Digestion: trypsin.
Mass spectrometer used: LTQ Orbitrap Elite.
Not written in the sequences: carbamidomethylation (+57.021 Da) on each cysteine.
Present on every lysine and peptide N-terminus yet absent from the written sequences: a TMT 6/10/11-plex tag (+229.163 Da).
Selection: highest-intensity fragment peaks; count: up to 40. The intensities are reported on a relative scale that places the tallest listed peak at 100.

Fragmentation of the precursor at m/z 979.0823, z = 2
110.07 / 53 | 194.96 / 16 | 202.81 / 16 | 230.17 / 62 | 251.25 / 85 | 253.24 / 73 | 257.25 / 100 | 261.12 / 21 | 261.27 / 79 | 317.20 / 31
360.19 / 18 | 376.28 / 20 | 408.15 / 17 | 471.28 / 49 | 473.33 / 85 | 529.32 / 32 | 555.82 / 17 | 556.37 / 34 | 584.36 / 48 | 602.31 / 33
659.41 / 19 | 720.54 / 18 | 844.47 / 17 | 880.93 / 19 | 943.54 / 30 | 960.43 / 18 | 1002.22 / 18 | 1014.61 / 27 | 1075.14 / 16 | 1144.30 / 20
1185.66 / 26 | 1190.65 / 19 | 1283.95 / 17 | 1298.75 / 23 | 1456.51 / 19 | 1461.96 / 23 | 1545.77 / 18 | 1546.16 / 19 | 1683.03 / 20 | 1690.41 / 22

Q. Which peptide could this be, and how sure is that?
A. SPGIPYVLEIWPK (prob. 0.99)

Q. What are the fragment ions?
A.
  473.33 y2
  230.17 tag ion
  471.28 b3
  584.36 b4
  556.37 a4
  602.31 PYVLE internal
  317.20 b1
  943.54 b7
  1014.61 y6
  1185.66 b9
  1298.75 b10
  376.28 y1
  659.41 y3
  360.19 PYV internal
  844.47 b6

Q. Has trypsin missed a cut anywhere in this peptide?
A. There are none.

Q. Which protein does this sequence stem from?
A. Cysteine dioxygenase (MGAL_10B022145, A0A8B6HPZ2), residues 291 to 303.

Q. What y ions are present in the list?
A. y1, y2, y3 and y6.

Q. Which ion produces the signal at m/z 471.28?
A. At m/z 471.28 the ion is b3, which denotes the first 3 residues (SPG), charge 1+.